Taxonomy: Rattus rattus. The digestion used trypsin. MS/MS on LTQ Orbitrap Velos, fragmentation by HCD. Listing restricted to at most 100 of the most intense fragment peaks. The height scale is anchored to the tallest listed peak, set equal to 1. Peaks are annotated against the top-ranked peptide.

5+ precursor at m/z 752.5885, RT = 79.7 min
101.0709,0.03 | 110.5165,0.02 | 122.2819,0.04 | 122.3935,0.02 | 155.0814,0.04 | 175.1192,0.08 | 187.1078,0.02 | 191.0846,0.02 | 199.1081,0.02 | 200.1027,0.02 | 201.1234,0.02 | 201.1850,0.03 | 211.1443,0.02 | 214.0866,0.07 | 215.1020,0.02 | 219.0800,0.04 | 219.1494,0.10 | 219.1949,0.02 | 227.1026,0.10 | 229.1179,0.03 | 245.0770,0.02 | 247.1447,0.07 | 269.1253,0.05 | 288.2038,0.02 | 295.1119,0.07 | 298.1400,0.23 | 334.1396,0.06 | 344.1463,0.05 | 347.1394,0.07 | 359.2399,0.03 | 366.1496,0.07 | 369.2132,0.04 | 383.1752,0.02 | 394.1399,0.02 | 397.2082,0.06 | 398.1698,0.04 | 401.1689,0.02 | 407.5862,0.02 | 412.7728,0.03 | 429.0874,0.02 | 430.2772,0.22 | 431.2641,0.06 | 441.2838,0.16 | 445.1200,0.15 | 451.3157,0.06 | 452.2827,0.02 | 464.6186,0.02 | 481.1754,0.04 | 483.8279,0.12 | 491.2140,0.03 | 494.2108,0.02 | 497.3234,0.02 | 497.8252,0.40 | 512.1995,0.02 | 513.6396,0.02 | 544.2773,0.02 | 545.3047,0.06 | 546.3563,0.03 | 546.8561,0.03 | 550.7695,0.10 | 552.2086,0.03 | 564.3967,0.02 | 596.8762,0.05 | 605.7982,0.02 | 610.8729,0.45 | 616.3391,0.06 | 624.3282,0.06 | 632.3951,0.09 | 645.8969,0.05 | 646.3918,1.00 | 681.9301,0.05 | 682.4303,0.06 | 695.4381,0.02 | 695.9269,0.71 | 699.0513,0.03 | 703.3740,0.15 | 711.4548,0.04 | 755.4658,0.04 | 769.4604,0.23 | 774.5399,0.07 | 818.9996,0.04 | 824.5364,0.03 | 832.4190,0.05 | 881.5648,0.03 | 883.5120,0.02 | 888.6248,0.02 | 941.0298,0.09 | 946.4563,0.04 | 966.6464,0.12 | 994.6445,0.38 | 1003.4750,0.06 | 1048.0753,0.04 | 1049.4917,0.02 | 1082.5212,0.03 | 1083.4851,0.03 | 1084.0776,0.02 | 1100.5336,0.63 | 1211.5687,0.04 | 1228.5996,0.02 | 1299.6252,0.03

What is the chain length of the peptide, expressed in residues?
32 residues in total.

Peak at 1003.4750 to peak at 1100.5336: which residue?
Taking the difference yields 97.0586, in agreement with proline (P), residue mass 97.0528.

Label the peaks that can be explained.
| m/z | ion |
|---|---|
| 175.12 | y1 +R |
| 288.20 | y2 +L |
| 359.24 | y3 +A |
| 430.28 | y4 +A |
| 545.30 | y5 +D |
| 616.34 | y6 +A |
| 703.37 | y7 +S |
| 832.42 | y8 +E |
| 946.46 | y9 +N |
| 1003.48 | y10 +G |
| 1100.53 | y11 +P |
| 550.77 | y11++ |
| 1228.60 | y12 +Q |
| 1299.63 | y13 +A |
| 711.45 | b3 +[iTRAQ8plex]-RLH |
| 824.54 | b4 +L |
| 412.77 | b4++ |
| 881.56 | b5 +G |
| 441.28 | b5++ |
| 994.64 | b6 +I |
| 497.83 | b6++ |
| 546.36 | b7++ +P |
| 610.87 | b8++ +E |
| 407.59 | b8+++ |
| 646.39 | b9++ +A |
| 431.26 | b9+++ |
| 695.93 | b10++ +V |
| 769.46 | b11++ +F |
| 819.00 | b12++ +V |
| 883.51 | b13++ +E |
| 941.03 | b14++ +D |
| 1048.08 | b16++ +VD |
| 699.05 | b16+++ |
| 1082.52 | y11-H2O |
| 1211.57 | y12-NH3 |
| 605.80 | y12-H2O++ |
| 966.65 | a6 |
| 155.08 | internal PG |
| 187.11 | internal DV-CO |
| 191.08 | internal M[Oxidation]A-CO |
| 199.11 | internal PE-CO |
| 200.10 | internal AQ |
| 201.12 | internal VE-CO |
| 211.14 | internal IP |
| 215.10 | internal DV |
| 219.08 | internal M[Oxidation]A |
| 219.15 | internal VF-CO |
| 227.10 | internal PE |
| 229.12 | internal VE |
| 245.08 | internal ED |
| 247.14 | internal VF |
| 269.13 | internal PGN |
| 295.11 | internal FM[Oxidation] |
| 298.14 | internal PEA |
| 334.14 | internal DAF |
| 344.15 | internal VED |
| 347.14 | internal M[Oxidation]AQ |
| 366.15 | internal AFM[Oxidation] |
| 397.21 | internal GIPE |
| 398.17 | internal PGNE |
| 401.17 | internal DVDA |
| 481.18 | internal DAFM[Oxidation] |
| 491.21 | internal FVED |
| 494.21 | internal FM[Oxidation]AQ |
| 544.28 | internal PEAVF |
| 101.07 | Imm-Q |
| 546.86 | b7++ isotope |

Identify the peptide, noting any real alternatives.
[iTRAQ8plex]-RLHLGIPEAVFVEDVDAFM[Oxidation]AQPGNESADAALR
Estimated confidence: 99%

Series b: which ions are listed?
b3, b4, b5, b6, b7, b8, b9, b10, b11, b12, b13, b14 and b16.

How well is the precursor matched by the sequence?
Computed m/z 752.5881, giving +0.5 ppm error.